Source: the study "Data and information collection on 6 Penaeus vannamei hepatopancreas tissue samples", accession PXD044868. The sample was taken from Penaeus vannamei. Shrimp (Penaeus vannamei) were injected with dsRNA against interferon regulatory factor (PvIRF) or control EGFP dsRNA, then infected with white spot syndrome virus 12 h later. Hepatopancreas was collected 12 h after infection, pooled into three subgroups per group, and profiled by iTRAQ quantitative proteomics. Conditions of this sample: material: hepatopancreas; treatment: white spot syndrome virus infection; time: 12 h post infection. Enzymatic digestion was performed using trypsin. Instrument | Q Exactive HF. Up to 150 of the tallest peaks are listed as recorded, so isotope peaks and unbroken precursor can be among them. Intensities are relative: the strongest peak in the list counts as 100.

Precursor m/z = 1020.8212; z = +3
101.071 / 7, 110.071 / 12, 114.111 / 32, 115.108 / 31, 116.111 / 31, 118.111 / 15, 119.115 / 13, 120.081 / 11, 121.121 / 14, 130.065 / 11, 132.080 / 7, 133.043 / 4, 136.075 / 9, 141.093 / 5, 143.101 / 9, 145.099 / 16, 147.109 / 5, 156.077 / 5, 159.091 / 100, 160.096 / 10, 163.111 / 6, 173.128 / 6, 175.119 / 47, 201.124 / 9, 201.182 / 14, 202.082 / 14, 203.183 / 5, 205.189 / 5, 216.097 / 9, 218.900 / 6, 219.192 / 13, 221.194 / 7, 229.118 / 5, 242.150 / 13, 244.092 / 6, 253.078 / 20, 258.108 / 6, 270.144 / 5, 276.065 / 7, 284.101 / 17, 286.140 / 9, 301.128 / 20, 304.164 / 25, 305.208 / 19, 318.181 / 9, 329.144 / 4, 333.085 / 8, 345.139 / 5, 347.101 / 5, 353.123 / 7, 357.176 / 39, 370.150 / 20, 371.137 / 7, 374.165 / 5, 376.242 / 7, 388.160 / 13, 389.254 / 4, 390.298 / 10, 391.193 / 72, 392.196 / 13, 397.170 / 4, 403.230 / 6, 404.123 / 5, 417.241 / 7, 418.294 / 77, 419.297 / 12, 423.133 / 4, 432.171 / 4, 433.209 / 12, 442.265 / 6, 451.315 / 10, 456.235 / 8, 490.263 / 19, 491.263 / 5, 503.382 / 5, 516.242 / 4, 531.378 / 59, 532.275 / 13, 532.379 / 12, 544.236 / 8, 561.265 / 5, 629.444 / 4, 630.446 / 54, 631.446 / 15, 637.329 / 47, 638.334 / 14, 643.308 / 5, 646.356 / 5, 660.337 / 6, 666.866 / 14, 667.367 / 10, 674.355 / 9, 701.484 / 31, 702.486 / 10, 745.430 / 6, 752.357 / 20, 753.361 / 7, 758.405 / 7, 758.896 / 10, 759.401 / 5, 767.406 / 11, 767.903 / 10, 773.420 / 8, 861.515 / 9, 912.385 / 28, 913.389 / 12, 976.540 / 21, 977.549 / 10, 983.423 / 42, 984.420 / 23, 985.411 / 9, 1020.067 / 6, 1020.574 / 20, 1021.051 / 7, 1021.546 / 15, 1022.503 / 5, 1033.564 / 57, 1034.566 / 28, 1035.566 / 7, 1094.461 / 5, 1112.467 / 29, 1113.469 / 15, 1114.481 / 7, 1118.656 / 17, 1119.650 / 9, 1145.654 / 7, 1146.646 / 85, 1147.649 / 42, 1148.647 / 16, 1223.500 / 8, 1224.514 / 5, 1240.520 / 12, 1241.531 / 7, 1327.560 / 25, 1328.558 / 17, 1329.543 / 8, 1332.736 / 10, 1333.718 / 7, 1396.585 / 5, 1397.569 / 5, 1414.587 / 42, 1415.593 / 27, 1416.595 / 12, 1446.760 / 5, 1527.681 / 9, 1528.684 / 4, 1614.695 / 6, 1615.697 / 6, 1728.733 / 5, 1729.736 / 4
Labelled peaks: y1 (175.119) | y2 (304.164) | y3 (391.193) | y4 (490.263) | y5 (637.329) | y6 (752.357) | y7 (912.385) | y8 (983.423) | y9 (1112.467) | y10 (1240.520) | y11 (1327.560) | y12 (1414.587) | y13 (1527.681) | y14 (1614.695) | y15 (1728.733) | b1 (418.294) | b2 (531.378) | b3 (630.446) | b4 (701.484) | b5 (861.515) | b6 (976.540) | b7 (1033.564) | b8 (1146.646) | b9 (1332.736) | b10 (1446.760) | y3-NH3 (374.165) | y9-H2O (1094.461) | y10-NH3 (1223.500) | y12-H2O (1396.585) | y12-NH3 (1397.569) | a1 (390.298) | a2 (503.382) | a8 (1118.656) | SL-CO internal (173.128) | SL internal (201.124) | NS internal (202.082) | SQ internal (216.097) | QE internal (258.108) | C(cam)D internal (276.065) | DGI internal (286.140) | WN internal (301.128) | QEA internal (329.144) | C(cam)DG internal (333.085) | SQE internal (345.139) | AC(cam)D internal (347.101) | WNS-H2O internal (370.150) | WNS internal (388.160) | AC(cam)DG internal (404.123) | C(cam)DF internal (423.133) | SSQE internal (432.171) | imm Q (101.071) | imm C(cam) (133.043) | imm W (159.091) | tag reporter (114.111) | tag reporter (115.108) | tag reporter (116.111) | tag reporter (118.111) | tag reporter (119.115) | tag reporter (121.121) | imm W iso1 (160.096) | y3 iso1 (392.196) | b1 iso1 (419.297) | y4 iso1 (491.263) | b2 iso1 (532.379) | b3 iso1 (631.446) | y5 iso1 (638.334) | b4 iso1 (702.486) | y6 iso1 (753.361) | y7 iso1 (913.389) | b6 iso1 (977.549) | y8 iso1 (984.420) | b7 iso1 (1034.566) | b7 iso2 (1035.566) | y9 iso1 (1113.469) | y9 iso2 (1114.481) | a8 iso1 (1119.650) | b8 iso1 (1147.649) | b8 iso2 (1148.647) | y10 iso1 (1241.531) | y11 iso1 (1328.558) | y12 iso1 (1415.593) | y12 iso2 (1416.595) | y13 iso1 (1528.684) | y14 iso1 (1615.697) | y15 iso1 (1729.736)
Best candidate: (itraq8)-IIVAC(cam)DGIWNSLSSQEAC(cam)DFVSER
Conf.: 0.99
Also possible: none found
PTMs: an iTRAQ 8-plex tag on the N-terminus, carbamidomethylation on C5 and carbamidomethylation on C18
Chemical formula: C124[13C]7H206N35[15N]O44S2
Monoisotopic mass: 3059.4635 Da
Share of listed intensity explained: 74%
Bonds covered: 23 of 23
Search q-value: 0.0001
Neutral mass: 3059.442 Da
Specificity: one end was not made by the enzyme
Stretches of unproven order: none